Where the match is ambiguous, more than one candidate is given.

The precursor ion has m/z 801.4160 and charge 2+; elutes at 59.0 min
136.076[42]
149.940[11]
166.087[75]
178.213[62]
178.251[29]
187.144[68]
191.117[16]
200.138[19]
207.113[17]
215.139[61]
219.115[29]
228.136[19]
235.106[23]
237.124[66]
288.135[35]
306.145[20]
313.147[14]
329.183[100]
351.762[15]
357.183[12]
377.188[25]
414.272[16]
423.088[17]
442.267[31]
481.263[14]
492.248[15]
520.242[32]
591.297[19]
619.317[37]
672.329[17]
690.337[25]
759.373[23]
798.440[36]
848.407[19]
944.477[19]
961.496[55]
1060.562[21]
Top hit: TLNLPTSAYVASFAF (99%)
PTMs: none
Chemical formula: C76H112N16O22
Monoisotopic mass: 1600.8137 Da
Mass error: +2.3 ppm
Backbone bonds with an ion: 8 of 14
Specificity: one end was not made by the enzyme
Residues the ladder does not order: T1-L2, P5-A8, A11-F13
Fragment matches: Y immonium at 136.076, y1 at 166.087, a2 at 187.144, LN-CO internal at 200.138, AY-CO internal at 207.113, b2 at 215.139, y2-H2O at 219.115, LN internal at 228.136, AY internal at 235.106, y2 at 237.124, ASF-H2O internal at 288.135, ASF internal at 306.145, b3 at 329.183, a4 at 414.272, b4 at 442.267, PTSAY internal at 520.242, b8 at 798.440, b9-NH3 at 944.477, b9 at 961.496, b10 at 1060.562

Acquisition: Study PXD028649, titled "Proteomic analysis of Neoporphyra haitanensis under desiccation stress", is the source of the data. This one is from Pyropia haitanensis. Sample conditions: material: thalli; treatment: hydrated (control). The peptides result from digestion with trypsin. The mass spectrometer used was Orbitrap Fusion Lumos, with HCD as the fragmentation method.